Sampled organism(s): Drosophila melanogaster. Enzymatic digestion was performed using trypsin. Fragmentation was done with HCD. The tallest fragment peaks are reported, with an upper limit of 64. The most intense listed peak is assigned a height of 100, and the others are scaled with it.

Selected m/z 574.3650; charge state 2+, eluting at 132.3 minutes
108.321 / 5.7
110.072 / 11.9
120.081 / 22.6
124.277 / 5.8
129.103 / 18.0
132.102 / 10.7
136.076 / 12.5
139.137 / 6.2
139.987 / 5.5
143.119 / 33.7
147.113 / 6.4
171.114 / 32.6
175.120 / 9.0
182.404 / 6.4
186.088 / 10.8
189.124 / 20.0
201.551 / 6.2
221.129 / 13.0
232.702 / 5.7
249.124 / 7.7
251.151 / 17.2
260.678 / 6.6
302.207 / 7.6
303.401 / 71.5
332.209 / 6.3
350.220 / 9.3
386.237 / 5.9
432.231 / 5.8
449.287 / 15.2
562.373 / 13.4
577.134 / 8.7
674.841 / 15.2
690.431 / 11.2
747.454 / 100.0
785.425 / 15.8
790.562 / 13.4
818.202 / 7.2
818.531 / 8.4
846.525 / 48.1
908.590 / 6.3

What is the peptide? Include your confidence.
- HLVVIGAGVIGL: near certain

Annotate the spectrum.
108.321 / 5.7 n/a
110.072 / 11.9 immonium H
120.081 / 22.6 n/a
124.277 / 5.8 n/a
129.103 / 18.0 n/a
132.102 / 10.7 y1
136.076 / 12.5 n/a
139.137 / 6.2 n/a
139.987 / 5.5 n/a
143.119 / 33.7 n/a
147.113 / 6.4 n/a
171.114 / 32.6 y2-H2O
175.120 / 9.0 n/a
182.404 / 6.4 n/a
186.088 / 10.8 internal-GAG
189.124 / 20.0 y2
201.551 / 6.2 n/a
221.129 / 13.0 n/a
232.702 / 5.7 n/a
249.124 / 7.7 n/a
251.151 / 17.2 b2
260.678 / 6.6 n/a
302.207 / 7.6 y3
303.401 / 71.5 n/a
332.209 / 6.3 b3-H2O
350.220 / 9.3 b3
386.237 / 5.9 n/a
432.231 / 5.8 n/a
449.287 / 15.2 b4
562.373 / 13.4 b5
577.134 / 8.7 n/a
674.841 / 15.2 n/a
690.431 / 11.2 b7
747.454 / 100.0 b8
785.425 / 15.8 n/a
790.562 / 13.4 n/a
818.202 / 7.2 n/a
818.531 / 8.4 a9
846.525 / 48.1 b9
908.590 / 6.3 n/a

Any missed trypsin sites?
No, none.

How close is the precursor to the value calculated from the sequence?
Theoretical m/z = 574.3635, thus error = +2.6 ppm.

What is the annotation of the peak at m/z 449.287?
It is b4 at m/z 449.287: the first 4 residues (HLVV), charge 1+.